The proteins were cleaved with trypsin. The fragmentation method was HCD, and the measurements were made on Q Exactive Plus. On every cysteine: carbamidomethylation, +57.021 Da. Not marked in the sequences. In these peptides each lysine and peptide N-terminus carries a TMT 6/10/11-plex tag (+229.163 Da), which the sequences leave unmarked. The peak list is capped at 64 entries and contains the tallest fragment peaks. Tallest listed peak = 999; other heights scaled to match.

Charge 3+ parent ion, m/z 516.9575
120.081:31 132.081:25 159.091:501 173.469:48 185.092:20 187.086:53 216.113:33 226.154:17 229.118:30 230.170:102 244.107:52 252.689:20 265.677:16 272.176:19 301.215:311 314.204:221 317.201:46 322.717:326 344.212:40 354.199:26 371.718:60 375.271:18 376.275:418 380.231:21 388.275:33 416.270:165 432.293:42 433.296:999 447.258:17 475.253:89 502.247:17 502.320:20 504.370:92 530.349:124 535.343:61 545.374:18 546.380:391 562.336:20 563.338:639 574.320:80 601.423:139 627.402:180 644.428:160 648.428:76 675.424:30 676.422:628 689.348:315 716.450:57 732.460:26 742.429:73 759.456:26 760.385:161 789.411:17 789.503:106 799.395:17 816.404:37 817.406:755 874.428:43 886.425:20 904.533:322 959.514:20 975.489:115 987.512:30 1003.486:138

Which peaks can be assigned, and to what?
- 376.28: y1+
- 433.30: y2+
- 546.38: y3+
- 732.46: y4+
- 344.21: b1+
- 475.25: b2+
- 574.32: b3+
- 689.35: b4+
- 760.39: b5+
- 817.41: b6+
- 1003.49: b7+
- 416.27: y2-NH3+
- 799.40: b6-H2O+
- 447.26: a2+
- 789.41: a6+
- 975.49: a7+
- 216.11: int(GW-CO)
- 244.11: int(GW)
- 159.09: imm(W)
- 230.17: intact tag

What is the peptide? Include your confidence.
NMVDAGWLGK - almost certain, 99%